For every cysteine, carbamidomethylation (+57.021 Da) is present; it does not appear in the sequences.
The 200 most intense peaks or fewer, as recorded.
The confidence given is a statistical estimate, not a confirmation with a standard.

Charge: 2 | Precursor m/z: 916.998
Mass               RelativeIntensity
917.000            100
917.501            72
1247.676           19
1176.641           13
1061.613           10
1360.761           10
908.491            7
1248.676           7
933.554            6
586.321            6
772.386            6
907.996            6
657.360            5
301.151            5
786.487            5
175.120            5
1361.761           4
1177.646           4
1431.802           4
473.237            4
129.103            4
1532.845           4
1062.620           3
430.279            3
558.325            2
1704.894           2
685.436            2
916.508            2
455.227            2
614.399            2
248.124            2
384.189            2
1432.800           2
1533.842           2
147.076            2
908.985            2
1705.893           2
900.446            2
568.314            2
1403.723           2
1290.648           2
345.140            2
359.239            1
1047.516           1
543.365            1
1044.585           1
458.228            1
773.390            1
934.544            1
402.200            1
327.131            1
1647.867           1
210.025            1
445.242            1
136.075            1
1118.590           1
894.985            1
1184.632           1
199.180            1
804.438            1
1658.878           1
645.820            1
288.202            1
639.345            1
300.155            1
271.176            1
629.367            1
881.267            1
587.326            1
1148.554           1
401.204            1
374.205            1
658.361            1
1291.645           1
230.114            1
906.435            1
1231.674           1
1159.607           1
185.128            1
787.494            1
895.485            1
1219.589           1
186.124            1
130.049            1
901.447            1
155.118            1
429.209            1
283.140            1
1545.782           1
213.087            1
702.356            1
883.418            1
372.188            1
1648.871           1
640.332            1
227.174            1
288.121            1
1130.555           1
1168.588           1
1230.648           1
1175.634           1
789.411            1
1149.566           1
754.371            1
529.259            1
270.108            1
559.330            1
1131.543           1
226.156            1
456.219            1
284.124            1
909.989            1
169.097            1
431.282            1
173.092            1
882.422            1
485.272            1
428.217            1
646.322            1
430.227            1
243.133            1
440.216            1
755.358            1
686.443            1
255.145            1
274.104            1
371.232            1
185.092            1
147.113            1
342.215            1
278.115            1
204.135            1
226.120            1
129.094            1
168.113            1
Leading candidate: KGDTALADQFTAAIAAIR 0.99
Modified residues: none
Elemental formula: C80H133N23O26
Monoisotopic mass: 1831.9792 Da
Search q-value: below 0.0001
Observed mass: 1831.981 Da
Annotated peaks: 168.113 [b2-H2O], 169.097 [b2-NH3], 173.092 [internal TA], 175.120 [y1], 185.128 [internal AL], 186.124 [b2], 270.108 [internal DTA-H2O], 271.176 [y2-NH3], 274.104 [internal GDT], 283.140 [b3-H2O], 284.124 [b3-NH3], 288.121 [internal DTA], 288.202 [y2], 300.155 [internal LAD], 301.151 [b3], 342.215 [y3-NH3], 345.140 [internal GDTA], 359.239 [y3], 374.205 [a4], 384.189 [b4-H2O], 401.204 [internal DTAL], 402.200 [b4], 428.217 [internal LADQ], 430.279 [y4], 431.282 [y4+i], 445.242 [a5], 455.227 [b5-H2O], 473.237 [b5], 543.365 [y5], 558.325 [a6], 559.330 [a6+i], 568.314 [b6-H2O], 586.321 [b6], 587.326 [b6+i], 614.399 [y6], 629.367 [a7], 639.345 [b7-H2O], 640.332 [b7-NH3], 645.820 [b13^2], 646.322 [b13^2+i], 657.360 [b7], 658.361 [b7+i], 685.436 [y7], 686.443 [y7+i], 702.356 [b14^2], 754.371 [b8-H2O], 755.358 [b8-NH3], 772.386 [b8], 773.390 [b8+i], 786.487 [y8], 787.494 [y8+i], 883.418 [b9-NH3], 900.446 [b9], 901.447 [b9+i], 907.996 [parent-H2O^2], 908.491 [parent-H2O^2+i], 908.985 [parent-H2O^2+2i], 917.000 [parent^2], 917.501 [parent^2+i], 933.554 [y9], 1044.585 [y10-NH3], 1047.516 [b10], 1061.613 [y10], 1062.620 [y10+i], 1130.555 [b11-H2O], 1131.543 [b11-NH3], 1148.554 [b11], 1149.566 [b11+i], 1159.607 [y11-NH3], 1176.641 [y11], 1177.646 [y11+i], 1219.589 [b12], 1230.648 [y12-NH3], 1247.676 [y12], 1248.676 [y12+i], 1290.648 [b13], 1291.645 [b13+i], 1360.761 [y13], 1361.761 [y13+i], 1403.723 [b14], 1431.802 [y14], 1432.800 [y14+i], 1532.845 [y15], 1533.842 [y15+i], 1545.782 [b16], 1647.867 [y16], 1648.871 [y16+i], 1658.878 [b17], 1704.894 [y17], 1705.893 [y17+i]

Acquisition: Cleavage enzyme: trypsin. For these measurements the instrument was Q Exactive.